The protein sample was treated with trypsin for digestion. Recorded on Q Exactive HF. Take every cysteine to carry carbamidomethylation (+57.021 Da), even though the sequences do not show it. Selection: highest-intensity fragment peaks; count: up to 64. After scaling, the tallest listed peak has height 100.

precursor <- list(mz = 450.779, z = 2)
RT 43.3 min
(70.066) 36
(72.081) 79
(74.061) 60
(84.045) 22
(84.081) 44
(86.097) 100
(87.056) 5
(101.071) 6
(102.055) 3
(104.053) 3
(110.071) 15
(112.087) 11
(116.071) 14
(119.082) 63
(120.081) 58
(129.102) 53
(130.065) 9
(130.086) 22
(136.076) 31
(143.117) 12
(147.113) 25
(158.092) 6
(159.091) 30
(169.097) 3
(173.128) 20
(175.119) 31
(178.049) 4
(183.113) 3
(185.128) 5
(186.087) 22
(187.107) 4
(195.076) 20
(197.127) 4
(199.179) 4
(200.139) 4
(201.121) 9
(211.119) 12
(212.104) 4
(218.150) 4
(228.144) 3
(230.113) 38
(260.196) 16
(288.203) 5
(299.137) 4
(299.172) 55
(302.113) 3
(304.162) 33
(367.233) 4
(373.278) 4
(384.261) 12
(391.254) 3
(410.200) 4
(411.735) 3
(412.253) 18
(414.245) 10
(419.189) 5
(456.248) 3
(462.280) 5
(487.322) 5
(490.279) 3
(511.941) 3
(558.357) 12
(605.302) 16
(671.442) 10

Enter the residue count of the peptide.
Length: 8 residues.

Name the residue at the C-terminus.
Residue: lysine (K).

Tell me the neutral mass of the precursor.
Using (m/z − 1.00728) × 2, the mass is 899.543 Da.

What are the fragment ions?
| m/z | ion |
|---|---|
| 147.113 | y1 |
| 260.196 | y2 |
| 373.278 | y3 |
| 487.322 | y4 |
| 558.357 | y5 |
| 671.442 | y6 |
| 230.113 | b2 |
| 129.102 | y1-H2O |
| 130.086 | y1-NH3 |
| 212.104 | b2-H2O |
| 74.061 | a1 |
| 299.172 | IAN internal |
| 412.253 | IANL internal |
| 84.045 | imm Q-NH3 |
| 84.081 | imm K-NH3 |
| 86.097 | imm L/I |
| 87.056 | imm N |
| 101.071 | imm Q |

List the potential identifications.
TQIANLIK (99%)

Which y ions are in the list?
y1, y2, y3, y4, y5 and y6.

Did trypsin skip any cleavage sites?
None present.